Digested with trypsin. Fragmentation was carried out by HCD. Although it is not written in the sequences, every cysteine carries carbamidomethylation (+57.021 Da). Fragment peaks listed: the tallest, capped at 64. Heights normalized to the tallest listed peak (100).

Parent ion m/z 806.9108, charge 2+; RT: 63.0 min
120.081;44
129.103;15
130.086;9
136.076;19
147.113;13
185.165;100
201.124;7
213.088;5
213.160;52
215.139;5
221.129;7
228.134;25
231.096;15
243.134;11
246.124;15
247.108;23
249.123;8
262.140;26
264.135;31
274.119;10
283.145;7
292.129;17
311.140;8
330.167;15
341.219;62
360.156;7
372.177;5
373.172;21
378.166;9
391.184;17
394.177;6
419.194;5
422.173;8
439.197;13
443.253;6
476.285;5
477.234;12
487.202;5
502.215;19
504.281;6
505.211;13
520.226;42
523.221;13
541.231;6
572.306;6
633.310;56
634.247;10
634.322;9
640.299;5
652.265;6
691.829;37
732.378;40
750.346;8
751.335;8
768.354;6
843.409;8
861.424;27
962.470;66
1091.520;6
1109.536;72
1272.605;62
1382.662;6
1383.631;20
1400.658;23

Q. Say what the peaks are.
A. 147.113 is y1 +K, 262.140 is y2 +D, 391.184 is y3 +E, 520.226 is y4 +E, 633.310 is y5 +L, 732.378 is y6 +V, 861.424 is y7 +E, 962.470 is y8 +T, 1109.536 is y9 +F, 1272.605 is y10 +Y, 1400.658 is y11 +Q, 213.160 is b2 +LV, 341.219 is b3 +Q, 504.281 is b4 +Y, 129.103 is y1-H2O, 130.086 is y1-NH3, 373.172 is y3-H2O, 502.215 is y4-H2O, 843.409 is y7-H2O, 1091.520 is y9-H2O, 1382.662 is y11-H2O, 1383.631 is y11-NH3, 691.829 is y11-H2O++, 634.322 is b5-NH3, 185.165 is a2, 476.285 is a4, 213.088 is TE-H2O internal, 215.139 is LE-CO internal, 221.129 is FT-CO internal, 228.134 is VQ internal, 231.096 is TE internal, 243.134 is LE internal, 249.123 is FT internal, 264.135 is QY-CO internal, 283.145 is YF-CO internal, 292.129 is QY internal, 311.140 is YF internal, 330.167 is TEV internal, 360.156 is FTE-H2O internal, 372.177 is LEE internal, 378.166 is FTE internal, 439.197 is QYF internal, 443.253 is TEVL internal, 477.234 is FTEV internal, 487.202 is LEED internal, 541.231 is YFTE internal, 120.081 is imm(F), 136.076 is imm(Y)

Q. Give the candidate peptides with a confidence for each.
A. LVQYFTEVLEEDK, 99%

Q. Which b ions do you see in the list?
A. b2, b3 and b4.

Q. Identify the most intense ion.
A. The ion at m/z 185.165 is a2, corresponding to the first 2 residues (LV), charge 1+, minus CO.